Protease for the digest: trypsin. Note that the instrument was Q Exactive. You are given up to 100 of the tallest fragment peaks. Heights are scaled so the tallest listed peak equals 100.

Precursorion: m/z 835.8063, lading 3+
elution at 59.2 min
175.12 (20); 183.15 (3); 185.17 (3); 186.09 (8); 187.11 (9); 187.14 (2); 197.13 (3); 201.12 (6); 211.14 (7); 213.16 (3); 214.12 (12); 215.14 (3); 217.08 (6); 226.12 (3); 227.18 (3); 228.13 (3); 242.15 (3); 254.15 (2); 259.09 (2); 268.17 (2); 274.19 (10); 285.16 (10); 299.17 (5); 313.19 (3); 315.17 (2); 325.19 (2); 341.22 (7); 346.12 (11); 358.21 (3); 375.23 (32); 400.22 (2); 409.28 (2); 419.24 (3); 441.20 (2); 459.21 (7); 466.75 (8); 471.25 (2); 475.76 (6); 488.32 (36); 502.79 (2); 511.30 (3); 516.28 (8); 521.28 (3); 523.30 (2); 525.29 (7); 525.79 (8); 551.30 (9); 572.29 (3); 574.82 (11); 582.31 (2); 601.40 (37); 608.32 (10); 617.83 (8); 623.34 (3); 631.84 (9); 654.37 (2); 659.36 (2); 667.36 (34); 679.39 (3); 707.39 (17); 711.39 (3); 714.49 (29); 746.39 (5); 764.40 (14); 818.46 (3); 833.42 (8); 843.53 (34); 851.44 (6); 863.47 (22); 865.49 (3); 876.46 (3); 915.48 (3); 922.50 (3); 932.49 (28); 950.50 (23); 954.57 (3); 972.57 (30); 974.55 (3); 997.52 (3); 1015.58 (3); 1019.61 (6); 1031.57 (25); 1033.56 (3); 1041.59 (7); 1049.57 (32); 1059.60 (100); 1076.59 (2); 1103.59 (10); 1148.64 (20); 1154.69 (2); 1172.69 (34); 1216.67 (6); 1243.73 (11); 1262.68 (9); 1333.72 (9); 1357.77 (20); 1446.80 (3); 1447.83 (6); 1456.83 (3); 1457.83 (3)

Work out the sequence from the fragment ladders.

A precursor at m/z 835.8063 with charge 3+ means a neutral mass of 2504.397 Da.

Stepping through the y ions from the C-terminus, beginning from water plus a proton (19.018):
y1 175.12: +156.10 = R
y2 274.19: +99.07 = V
y3 375.23: +101.04 = T
y4 488.32: +113.09 = L/I
y5 601.40: +113.08 = L/I
y6 714.49: +113.09 = L/I
y7 843.53: +129.04 = E
y8 972.57: +129.04 = E
y9 1059.60: +87.03 = S
y10 1172.69: +113.09 = L/I
y11 1243.73: +71.04 = A
y12 1357.77: +114.04 = N
y13 1456.83: +99.06 = V
Spacing between the final y ion and MH+: 1048.57 = a stretch of undetermined residues

b ions in order from the N-terminus, measured from a proton (1.007):
b2 187.11: +186.10 = a gap consistent with S + V
b? 551.30: +364.19 = a stretch of undetermined residues
b? 608.32: +57.02 = G
b? 707.39: +99.07 = V
b? 764.40: +57.01 = G
b? 863.47: +99.07 = V
b? 950.50: +87.03 = S
b? 1049.57: +99.07 = V
b? 1148.64: +99.07 = V
b? 1262.68: +114.04 = N
b? 1333.72: +71.04 = A
b? 1446.80: +113.08 = L/I

Putting the steps together: [186.10][364.19]GVGVSVVNALSEELLLTVR. This is not a full sequence. L stands for leucine or isoleucine, which have the same mass.

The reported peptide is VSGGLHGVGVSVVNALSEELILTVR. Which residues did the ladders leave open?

186.10 = VS (calculated 186.100)
364.19 = GGLH (calculated 364.186)
Whole peptide: calculated 2504.396 Da, measured 2504.397.

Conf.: 99%
Ions assigned: 175.12 is y1, 186.09 is internal NA, 187.11 is b2, 187.14 is internal LT-28, 197.13 is internal LT-18, 201.12 is internal LS, 214.12 is internal VN, 215.14 is internal LT, 217.08 is internal SE, 226.12 is b3-18, 227.18 is internal LI, 228.13 is internal GGL, 259.09 is internal EE, 274.19 is y2, 285.16 is internal VNA, 299.17 is internal NAL, 313.19 is internal VVN, 315.17 is internal SGGL, 346.12 is internal SEE, 358.21 is y3-17, 375.23 is y3, 459.21 is internal LSEE, 466.75 is b11-18^2, 475.76 is b11^2, 488.32 is y4, 516.28 is b12-18^2, 523.30 is a6, 525.29 is b12^2, 525.79 is b12^2 isotope, 551.30 is b6, 574.82 is b13^2, 601.40 is y5, 608.32 is b7, 623.34 is b14-17^2, 631.84 is b14^2, 667.36 is b15^2, 679.39 is y12^2, 707.39 is b8, 714.49 is y6, 746.39 is b9-18, 764.40 is b9, 843.53 is y7, 863.47 is b10, 932.49 is b11-18, 950.50 is b11, 954.57 is y8-18, 972.57 is y8, 1031.57 is b12-18, 1041.59 is y9-18, 1049.57 is b12, 1059.60 is y9, 1148.64 is b13, 1154.69 is y10-18, 1172.69 is y10, 1243.73 is y11, 1262.68 is b14, 1333.72 is b15, 1357.77 is y12, 1446.80 is b16, 1456.83 is y13, 1457.83 is y13 isotope